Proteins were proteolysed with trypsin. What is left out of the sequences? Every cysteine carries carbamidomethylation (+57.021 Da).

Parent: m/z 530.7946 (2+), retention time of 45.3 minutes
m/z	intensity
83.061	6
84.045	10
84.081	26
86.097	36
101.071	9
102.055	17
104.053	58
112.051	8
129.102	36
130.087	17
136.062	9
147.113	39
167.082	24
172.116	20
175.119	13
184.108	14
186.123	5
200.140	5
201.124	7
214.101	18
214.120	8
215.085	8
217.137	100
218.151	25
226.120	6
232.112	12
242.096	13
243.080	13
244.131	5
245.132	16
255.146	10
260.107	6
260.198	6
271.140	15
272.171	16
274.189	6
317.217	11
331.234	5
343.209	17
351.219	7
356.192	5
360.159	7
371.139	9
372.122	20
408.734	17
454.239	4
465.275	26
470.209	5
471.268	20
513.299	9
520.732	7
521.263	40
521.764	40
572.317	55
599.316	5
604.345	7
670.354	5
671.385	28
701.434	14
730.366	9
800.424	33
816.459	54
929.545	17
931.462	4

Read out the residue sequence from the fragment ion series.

The precursor m/z of 530.7946 at charge 2+ translates to a neutral mass of 1059.575 Da.

y ladder, read from the C-terminal end, beginning with water plus a proton (19.018):
y1 147.113: +128.095 = K
y2 218.151: +71.038 = A
y3 331.234: +113.083 = L/I
y? 701.434: +370.200 = an open gap
y? 816.459: +115.025 = D
y? 929.545: +113.086 = L/I
Last y ion to whole peptide (MH+): 131.04 = M

The b series goes from the N-terminus, and its starting value is a proton (1.007):
b2 245.132: +244.125 = tentatively F + P, or L/I + M, order unknown
b3 360.159: +115.027 = D

So far the sequence reads MLD{370.200}LAK, with masses in place of the unread parts. Leu and Ile weigh the same, so both are written L.

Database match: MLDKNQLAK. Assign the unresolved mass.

KNQ weighs 370.196, for the gap of 370.200.
Whole peptide: calculated 1059.575 Da, measured 1059.575.

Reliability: confident, 99%
What each peak is: 217.137 = a2; 104.053 = imm(M); 816.459 = y7; 147.113 = y1; 129.102 = y1-H2O; 86.097 = imm(L/I); 84.081 = imm(K-NH3); 465.275 = y8^2+; 218.151 = y2; 408.734 = y7^2+; 130.087 = y1-NH3; 929.545 = y8; 245.132 = b2; 701.434 = y6; 84.045 = imm(Q-NH3); 101.071 = imm(Q); 360.159 = b3; 201.124 = y2-NH3; 351.219 = y6^2+; 200.140 = y2-H2O; 331.234 = y3; 244.131 = int(DK); 356.192 = int(NQL)
Further peaks fit a co-eluting peptide: QMEVTQAPR, charge 2, m/z 530.27; its peaks: 175.119 = y1; 260.107 = b2; 272.171 = y2; 343.209 = y3; 471.268 = y4; 572.317 = y5; 671.385 = y6; 800.424 = y7; 931.462 = y8